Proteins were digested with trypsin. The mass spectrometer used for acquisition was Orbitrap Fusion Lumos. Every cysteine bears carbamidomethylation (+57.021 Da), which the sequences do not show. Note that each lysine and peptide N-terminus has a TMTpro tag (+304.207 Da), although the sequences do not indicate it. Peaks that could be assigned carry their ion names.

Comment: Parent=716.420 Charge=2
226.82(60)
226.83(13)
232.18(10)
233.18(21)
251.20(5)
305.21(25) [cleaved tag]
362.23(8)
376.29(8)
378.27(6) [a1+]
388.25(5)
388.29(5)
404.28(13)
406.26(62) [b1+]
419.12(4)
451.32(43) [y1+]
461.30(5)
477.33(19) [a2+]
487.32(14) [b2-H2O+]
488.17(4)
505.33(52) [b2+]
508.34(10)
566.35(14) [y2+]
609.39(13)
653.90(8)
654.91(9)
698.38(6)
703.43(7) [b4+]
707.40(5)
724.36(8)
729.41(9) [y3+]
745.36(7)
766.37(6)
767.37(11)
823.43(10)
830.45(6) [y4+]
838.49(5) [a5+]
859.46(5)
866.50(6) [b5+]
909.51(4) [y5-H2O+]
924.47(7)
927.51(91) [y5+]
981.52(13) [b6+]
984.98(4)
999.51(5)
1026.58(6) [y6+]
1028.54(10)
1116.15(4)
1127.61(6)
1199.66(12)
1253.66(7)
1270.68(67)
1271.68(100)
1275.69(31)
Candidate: TVPTYDK
Match probability: 99%
PTMs: only the fixed ones
Calculated monoisotopic mass: 1430.8266 Da
Explained intensity: 43%
Observed mass: 1430.825 Da